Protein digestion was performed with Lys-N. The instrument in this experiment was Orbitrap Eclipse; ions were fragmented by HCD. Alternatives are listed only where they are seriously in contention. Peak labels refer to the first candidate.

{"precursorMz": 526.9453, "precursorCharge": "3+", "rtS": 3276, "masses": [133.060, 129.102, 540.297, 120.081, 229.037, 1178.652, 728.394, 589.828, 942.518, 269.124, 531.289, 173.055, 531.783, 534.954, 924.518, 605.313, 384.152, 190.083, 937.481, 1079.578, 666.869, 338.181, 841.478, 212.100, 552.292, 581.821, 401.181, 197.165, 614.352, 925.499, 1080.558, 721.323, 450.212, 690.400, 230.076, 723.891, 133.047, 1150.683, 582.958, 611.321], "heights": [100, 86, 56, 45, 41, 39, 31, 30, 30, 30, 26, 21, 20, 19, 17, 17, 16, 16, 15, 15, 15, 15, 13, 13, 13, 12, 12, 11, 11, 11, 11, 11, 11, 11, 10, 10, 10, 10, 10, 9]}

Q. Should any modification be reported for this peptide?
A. Modifications to report: none.

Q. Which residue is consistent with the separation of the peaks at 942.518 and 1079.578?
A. The spacing comes out at 137.060. That corresponds to histidine (H), residue mass 137.059.

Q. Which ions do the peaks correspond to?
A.
  133.060 y1
  190.083 y2
  401.181 y5
  614.352 b6
  728.394 b7
  841.478 b8
  942.518 b9
  1079.578 b10
  540.297 b10^2
  1178.652 b11
  589.828 b11^2
  666.869 b13^2
  723.891 b15^2
  173.055 y2-17
  230.076 y3-17
  384.152 y5-17
  721.323 y8-17
  924.518 b9-18
  925.499 b9-17
  531.289 b10-18^2
  531.783 b10-17^2
  269.124 int. PGGG
  338.181 int. THV

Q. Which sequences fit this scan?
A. KIGSLDNITHVPGGGN (prob. 99%)

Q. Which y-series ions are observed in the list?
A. y1, y2 and y5.